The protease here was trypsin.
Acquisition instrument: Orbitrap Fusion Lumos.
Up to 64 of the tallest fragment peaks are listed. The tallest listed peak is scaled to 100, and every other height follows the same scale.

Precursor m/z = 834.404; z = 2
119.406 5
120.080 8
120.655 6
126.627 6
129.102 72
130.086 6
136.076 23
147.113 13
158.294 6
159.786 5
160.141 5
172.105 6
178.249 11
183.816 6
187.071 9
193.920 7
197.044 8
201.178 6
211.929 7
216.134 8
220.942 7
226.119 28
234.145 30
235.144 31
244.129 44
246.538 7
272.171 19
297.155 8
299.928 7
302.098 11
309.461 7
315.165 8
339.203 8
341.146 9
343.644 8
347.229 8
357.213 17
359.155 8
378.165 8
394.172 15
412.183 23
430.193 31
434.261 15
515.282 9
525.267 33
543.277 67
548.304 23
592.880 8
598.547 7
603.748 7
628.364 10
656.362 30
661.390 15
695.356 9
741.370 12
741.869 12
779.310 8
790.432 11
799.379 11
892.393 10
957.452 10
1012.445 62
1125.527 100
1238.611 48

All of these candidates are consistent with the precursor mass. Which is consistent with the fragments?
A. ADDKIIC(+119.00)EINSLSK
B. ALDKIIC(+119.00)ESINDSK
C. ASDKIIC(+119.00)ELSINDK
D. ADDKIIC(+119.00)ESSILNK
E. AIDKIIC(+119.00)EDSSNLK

A, ADDKIIC(+119.00)EINSLSK. Matched b and y fragment ions: 16 for A, 2 for B, 3 for C, 12 for D and 2 for E.

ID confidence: 90%
Annotation:
mz,ion
147.113,y1
234.145,y2
347.229,y3
434.261,y4
548.304,y5
661.390,y6
790.432,y7
1012.445,y8
1125.527,y9
1238.611,y10
741.370,y12(2+)
187.071,b2
302.098,b3
430.193,b4
543.277,b5
656.362,b6
129.102,y1-H2O
130.086,y1-NH3
216.134,y2-H2O
412.183,b4-H2O
525.267,b5-H2O
515.282,a5
628.364,a6
244.129,int. DK
297.155,int. INS-H2O
315.165,int. INS
357.213,int. DKI
359.155,int. DDK
741.869,y12(2+) 13C